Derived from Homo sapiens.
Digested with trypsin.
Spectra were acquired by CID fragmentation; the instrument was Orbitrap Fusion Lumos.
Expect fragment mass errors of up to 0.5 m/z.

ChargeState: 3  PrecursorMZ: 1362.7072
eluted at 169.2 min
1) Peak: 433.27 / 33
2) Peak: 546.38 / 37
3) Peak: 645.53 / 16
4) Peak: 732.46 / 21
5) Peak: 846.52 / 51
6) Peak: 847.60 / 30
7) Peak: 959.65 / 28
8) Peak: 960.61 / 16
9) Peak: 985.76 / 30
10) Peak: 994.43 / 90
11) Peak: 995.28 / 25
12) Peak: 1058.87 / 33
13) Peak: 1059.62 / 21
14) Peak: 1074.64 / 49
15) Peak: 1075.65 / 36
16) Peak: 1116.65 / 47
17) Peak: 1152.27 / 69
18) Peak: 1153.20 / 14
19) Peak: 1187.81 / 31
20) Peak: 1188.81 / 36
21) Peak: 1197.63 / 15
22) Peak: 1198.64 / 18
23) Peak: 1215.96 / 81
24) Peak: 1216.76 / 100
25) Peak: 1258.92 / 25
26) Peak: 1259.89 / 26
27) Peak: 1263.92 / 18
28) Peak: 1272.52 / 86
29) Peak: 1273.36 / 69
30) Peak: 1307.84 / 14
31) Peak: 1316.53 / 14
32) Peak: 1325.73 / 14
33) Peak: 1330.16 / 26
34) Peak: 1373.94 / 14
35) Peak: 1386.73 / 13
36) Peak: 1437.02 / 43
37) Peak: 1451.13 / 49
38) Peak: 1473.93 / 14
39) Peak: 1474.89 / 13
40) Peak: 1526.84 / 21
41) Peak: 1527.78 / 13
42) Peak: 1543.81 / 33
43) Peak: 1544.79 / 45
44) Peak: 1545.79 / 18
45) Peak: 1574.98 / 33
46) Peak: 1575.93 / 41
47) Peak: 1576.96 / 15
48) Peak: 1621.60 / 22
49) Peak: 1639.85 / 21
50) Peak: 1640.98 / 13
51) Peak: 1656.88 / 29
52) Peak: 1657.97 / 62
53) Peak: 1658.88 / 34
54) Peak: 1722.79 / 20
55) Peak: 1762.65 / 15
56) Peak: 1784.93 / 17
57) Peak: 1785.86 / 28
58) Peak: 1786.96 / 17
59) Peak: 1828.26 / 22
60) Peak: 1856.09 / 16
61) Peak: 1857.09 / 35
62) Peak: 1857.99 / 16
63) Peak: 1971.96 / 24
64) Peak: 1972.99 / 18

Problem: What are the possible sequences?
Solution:
1. M[Oxidation]IQTPDADLDVTNIIQADEPTTLTTNALDLNSVLGK[TMT6plex] | 99%

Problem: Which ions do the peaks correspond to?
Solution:
| m/z | ion |
|---|---|
| 433.27 | y2 |
| 546.38 | y3 |
| 645.53 | y4 |
| 732.46 | y5 |
| 846.52 | y6 |
| 847.60 | y6 13C |
| 959.65 | y7 |
| 960.61 | y7 13C |
| 994.43 | y17(2+) |
| 1058.87 | y18(2+) |
| 1074.64 | y8 |
| 1075.65 | y8 13C |
| 1187.81 | y9 |
| 1197.63 | b11-H2O |
| 1198.64 | b11-NH3 |
| 1215.96 | y21(2+) |
| 1258.92 | y10 |
| 1272.52 | y22(2+) |
| 1316.53 | b12 |
| 1473.93 | y12 |
| 1474.89 | y12 13C |
| 1526.84 | b14-NH3 |
| 1527.78 | b14-NH3 13C |
| 1543.81 | b14 |
| 1574.98 | y13 |
| 1639.85 | b15-NH3 |
| 1640.98 | b15-NH3 13C |
| 1656.88 | b15 |
| 1784.93 | b16 |
| 1856.09 | b17 or b35(2+) |